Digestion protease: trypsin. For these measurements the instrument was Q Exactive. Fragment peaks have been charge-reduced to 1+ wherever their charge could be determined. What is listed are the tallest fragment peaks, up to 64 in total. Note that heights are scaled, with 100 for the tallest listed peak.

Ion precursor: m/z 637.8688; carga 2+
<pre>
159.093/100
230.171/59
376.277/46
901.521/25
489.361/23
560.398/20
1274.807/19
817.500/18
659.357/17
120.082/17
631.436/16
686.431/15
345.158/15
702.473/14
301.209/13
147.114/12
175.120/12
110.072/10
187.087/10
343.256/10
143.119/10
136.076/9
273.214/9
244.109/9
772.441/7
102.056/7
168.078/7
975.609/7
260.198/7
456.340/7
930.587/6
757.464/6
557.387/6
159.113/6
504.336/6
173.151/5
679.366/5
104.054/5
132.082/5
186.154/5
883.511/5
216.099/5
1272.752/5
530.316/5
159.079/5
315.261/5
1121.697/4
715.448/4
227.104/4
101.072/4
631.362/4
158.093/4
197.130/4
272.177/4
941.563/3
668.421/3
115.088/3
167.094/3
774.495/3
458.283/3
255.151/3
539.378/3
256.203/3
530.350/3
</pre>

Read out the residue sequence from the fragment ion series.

The 2+ precursor at m/z 637.8688 corresponds to a neutral mass of 1273.723 Da.

y-ion series, C-terminus onward, starting at 19.018 (water plus a proton):
y1 376.277: +357.259 = K(+229.16)
y2 489.361: +113.084 = L/I
y3 560.398: +71.037 = A
y4 631.436: +71.038 = A
y5 702.473: +71.037 = A
y6 817.500: +115.027 = D
y7 930.587: +113.087 = L/I
From: last y ion; to: whole peptide (MH+); difference: 344.14 = an open gap

b ions read from the N-terminal end; the starting point is a proton (1.007):
b2 159.079: +158.072 = possibly A + S, or G + T
b3 345.158: +186.079 = W

Result: [158.072]WLDAAALK[+229.1629], incomplete where a mass is shown. L is written for L/I.

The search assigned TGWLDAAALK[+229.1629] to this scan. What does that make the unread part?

158.072 = TG (calculated 158.069)
Calculated mass 1273.723 Da; observed 1273.723 Da.

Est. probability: 99%
Assignments: imm(W) (159.093), tag ion (230.171), y1 (376.277), y2 (489.361), y3 (560.398), y6 (817.500), y4 (631.436), b3 (345.158), y5 (702.473), y7 (930.587), b2 (159.079)